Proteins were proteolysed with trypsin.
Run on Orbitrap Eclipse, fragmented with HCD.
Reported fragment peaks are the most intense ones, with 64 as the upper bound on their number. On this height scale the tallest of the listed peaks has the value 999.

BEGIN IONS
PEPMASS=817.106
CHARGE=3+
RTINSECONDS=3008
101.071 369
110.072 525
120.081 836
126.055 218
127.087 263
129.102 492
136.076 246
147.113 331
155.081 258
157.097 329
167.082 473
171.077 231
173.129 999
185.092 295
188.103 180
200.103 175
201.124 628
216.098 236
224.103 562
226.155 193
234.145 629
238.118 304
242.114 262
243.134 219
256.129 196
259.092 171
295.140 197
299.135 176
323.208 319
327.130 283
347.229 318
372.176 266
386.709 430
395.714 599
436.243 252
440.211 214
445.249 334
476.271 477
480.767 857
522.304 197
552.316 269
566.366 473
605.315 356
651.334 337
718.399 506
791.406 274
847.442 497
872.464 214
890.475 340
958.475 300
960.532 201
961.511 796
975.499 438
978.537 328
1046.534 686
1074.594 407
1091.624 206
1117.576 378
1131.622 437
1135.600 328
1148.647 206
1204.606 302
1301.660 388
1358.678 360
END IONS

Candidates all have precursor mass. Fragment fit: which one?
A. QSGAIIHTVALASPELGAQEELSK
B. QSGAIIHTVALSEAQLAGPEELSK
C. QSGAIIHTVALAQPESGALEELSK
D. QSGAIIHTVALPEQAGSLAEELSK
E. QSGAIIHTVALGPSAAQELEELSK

Selected: E, QSGAIIHTVALGPSAAQELEELSK. Series b and y, matched ions: 9 for A, 9 for B, 10 for C, 9 for D and 18 for E.

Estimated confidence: 0.99
Annotation: 147.11 -> y1 +K | 234.15 -> y2 +S | 347.23 -> y3 +L | 476.27 -> y4 +E | 605.32 -> y5 +E | 718.40 -> y6 +L | 847.44 -> y7 +E | 975.50 -> y8 +Q | 1046.53 -> y9 +A | 1117.58 -> y10 +A | 1204.61 -> y11 +S | 1301.66 -> y12 +P | 651.33 -> y12^2 | 1358.68 -> y13 +G | 216.10 -> b2 +QS | 978.54 -> b10 | 1091.62 -> b11 +L | 1148.65 -> b12 +G | 129.10 -> y1-H2O | 958.48 -> y8-NH3 | 327.13 -> b4-NH3 | 440.21 -> b5-NH3 | 552.32 -> b6-H2O | 791.41 -> b8-NH3 | 395.71 -> b8-H2O^2 | 890.48 -> b9-NH3 | 445.25 -> b9-H2O^2 | 960.53 -> b10-H2O | 961.51 -> b10-NH3 | 480.77 -> b10-H2O^2 | 1074.59 -> b11-NH3 | 1131.62 -> b12-NH3 | 101.07 -> a1 | 188.10 -> a2 | 127.09 -> internal GP-CO | 155.08 -> internal GP | 157.10 -> internal PS-CO | 167.08 -> internal PS-H2O | 173.13 -> internal TV-CO | 185.09 -> internal PS | 200.10 -> internal AQ | 201.12 -> internal TV | 224.10 -> internal GPS-H2O | 238.12 -> internal PSA-H2O | 242.11 -> internal GPS | 243.13 -> internal EL | 256.13 -> internal PSA | 259.09 -> internal EE | 372.18 -> internal ELE | 110.07 -> immonium H